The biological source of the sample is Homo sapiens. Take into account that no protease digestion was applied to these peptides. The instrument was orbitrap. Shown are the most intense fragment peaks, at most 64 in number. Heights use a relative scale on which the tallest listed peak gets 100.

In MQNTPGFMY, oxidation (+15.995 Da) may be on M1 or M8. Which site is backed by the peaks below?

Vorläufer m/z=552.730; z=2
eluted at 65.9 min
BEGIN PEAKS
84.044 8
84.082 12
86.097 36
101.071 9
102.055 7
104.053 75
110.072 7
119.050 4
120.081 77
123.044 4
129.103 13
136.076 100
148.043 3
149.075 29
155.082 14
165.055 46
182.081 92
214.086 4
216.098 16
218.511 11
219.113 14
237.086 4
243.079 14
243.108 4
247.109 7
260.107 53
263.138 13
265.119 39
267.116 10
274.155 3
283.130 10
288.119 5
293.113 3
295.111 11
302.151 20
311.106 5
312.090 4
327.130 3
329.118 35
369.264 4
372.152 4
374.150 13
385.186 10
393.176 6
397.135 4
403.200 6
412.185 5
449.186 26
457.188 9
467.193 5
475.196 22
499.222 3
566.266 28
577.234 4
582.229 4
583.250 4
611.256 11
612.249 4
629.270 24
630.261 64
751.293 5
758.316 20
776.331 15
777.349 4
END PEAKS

Localization to M8 is in line with b2 at 260.107, y2 at 329.118 and y5 at 630.261; localization to M1 is not. So it is M8: MQNTPGFM[+15.9949]Y.

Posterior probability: 99%
Interpreted peaks:
* 136.076 = Y immonium
* 182.081 = y1
* 120.081 = F immonium
* 104.053 = M immonium
* 630.261 = y5
* 260.107 = b2
* 265.119 = y2-CH4SO
* 329.118 = y2
* 449.186 = int PGFM[+15.9949]
* 629.270 = b6
* 475.196 = b4
* 302.151 = int PGF
* 216.098 = int NT
* 776.331 = b7
* 243.079 = b2-NH3
* 155.082 = int PG
* 374.150 = b3
* 295.111 = int FM[+15.9949]
* 611.256 = b6-H2O
* 267.116 = int FM[+15.9949]-CO
* 457.188 = b4-H2O
* 101.071 = Q immonium
* 84.044 = Q-NH3 immonium
* 403.200 = int TPGF
* 412.185 = y3-CH4SO
* 311.106 = y2-H2O
* 612.249 = b6-NH3
* 243.108 = int QN